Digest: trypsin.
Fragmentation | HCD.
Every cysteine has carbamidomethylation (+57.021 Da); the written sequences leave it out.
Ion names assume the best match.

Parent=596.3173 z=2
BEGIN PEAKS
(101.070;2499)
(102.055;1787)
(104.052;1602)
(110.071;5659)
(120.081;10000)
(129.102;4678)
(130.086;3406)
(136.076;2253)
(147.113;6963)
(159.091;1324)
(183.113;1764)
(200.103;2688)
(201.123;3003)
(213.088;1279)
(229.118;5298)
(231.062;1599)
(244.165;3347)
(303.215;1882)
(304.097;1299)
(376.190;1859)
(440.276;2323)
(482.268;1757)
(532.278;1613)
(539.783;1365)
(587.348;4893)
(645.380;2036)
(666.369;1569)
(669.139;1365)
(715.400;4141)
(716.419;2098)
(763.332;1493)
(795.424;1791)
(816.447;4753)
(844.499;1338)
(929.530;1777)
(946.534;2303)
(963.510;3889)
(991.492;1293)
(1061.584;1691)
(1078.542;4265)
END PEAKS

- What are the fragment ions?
  immonium F at 120.081; y1 at 147.113; immonium H at 110.071; b2 at 229.118; y4 at 587.348; y6 at 816.447; y1-H2O at 129.102; y8 at 1078.542; y5 at 715.400; y7 at 963.510; y1-NH3 at 130.086; a2 at 201.123; immonium Q at 101.070; y3 at 440.276; y2 at 303.215; b3 at 376.190; y7++ at 482.268; y8++ at 539.783

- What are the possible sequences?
  LDFTQFHRK 99%

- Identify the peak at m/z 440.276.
  Peak m/z 440.276 -> y3: the last 3 residues (HRK), charge 1+.

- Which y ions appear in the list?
  y1, y2, y3, y4, y5, y6, y7 and y8.

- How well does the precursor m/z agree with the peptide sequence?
  Compared with the calculated m/z (596.3171), the error amounts to +0.3 ppm.

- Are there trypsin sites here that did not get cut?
  1; cleavage was missed after R8.